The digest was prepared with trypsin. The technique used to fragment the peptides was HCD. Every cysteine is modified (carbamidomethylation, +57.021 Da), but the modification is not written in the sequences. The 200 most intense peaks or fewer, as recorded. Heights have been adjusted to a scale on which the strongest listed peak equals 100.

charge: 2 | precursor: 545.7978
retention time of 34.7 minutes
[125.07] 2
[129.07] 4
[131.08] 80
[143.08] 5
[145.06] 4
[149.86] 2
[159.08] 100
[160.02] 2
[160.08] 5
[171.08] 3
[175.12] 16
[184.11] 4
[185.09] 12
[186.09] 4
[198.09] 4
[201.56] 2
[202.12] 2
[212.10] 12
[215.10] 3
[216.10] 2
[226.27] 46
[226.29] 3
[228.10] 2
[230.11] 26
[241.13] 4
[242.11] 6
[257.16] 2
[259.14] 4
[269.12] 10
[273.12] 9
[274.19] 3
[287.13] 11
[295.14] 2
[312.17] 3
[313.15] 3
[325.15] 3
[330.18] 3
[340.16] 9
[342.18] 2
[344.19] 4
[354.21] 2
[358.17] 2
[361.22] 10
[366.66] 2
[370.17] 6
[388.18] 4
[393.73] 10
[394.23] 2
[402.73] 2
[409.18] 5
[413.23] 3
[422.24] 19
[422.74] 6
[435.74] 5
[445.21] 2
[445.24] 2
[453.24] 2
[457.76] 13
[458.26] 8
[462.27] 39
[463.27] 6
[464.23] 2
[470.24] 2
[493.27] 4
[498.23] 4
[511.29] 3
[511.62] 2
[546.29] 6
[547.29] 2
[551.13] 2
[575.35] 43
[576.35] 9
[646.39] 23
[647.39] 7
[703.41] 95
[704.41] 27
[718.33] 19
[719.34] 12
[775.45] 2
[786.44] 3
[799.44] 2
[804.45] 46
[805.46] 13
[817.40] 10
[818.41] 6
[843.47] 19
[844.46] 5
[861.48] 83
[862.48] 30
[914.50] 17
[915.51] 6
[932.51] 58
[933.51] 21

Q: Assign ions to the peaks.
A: 175.12 y1, 274.19 y2, 361.22 y3, 462.27 y4, 575.35 y5, 646.39 y6, 703.41 y7, 804.45 y8, 402.73 y8^2, 861.48 y9, 932.51 y10, 159.08 b2, 230.11 b3, 287.13 b4, 388.18 b5, 445.21 b6, 817.40 b10, 257.16 y2-NH3, 344.19 y3-NH3, 445.24 y4-NH3, 786.44 y8-H2O, 393.73 y8-H2O^2, 843.47 y9-H2O, 422.24 y9-H2O^2, 914.50 y10-H2O, 457.76 y10-H2O^2, 493.27 y11-H2O^2, 212.10 b3-H2O, 269.12 b4-H2O, 370.17 b5-H2O, 498.23 b7-H2O, 131.08 a2, 202.12 a3, 259.14 a4, 129.07 internal AG, 143.08 internal AA, 198.09 internal GTG-H2O, 216.10 internal GTG, 160.08 b2 M+1, 394.23 y8-H2O^2 M+1, 422.74 y9-H2O^2 M+1, 458.26 y10-H2O^2 M+1, 463.27 y4 M+1, 576.35 y5 M+1, 647.39 y6 M+1, 704.41 y7 M+1, 805.46 y8 M+1, 844.46 y9-H2O M+1, 862.48 y9 M+1, 915.51 y10-H2O M+1, 933.51 y10 M+1

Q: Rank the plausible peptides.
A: SAAGTGAITSVR (99%)

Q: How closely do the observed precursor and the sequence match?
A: The expected m/z is 545.7962, making the error +2.9 ppm.

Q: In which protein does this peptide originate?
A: Rubisco LSMT substrate-binding domain-containing protein (CHLRE_09g388500v5, A0A2K3DDP1, Chlamydomonas reinhardtii), residues 777 to 788.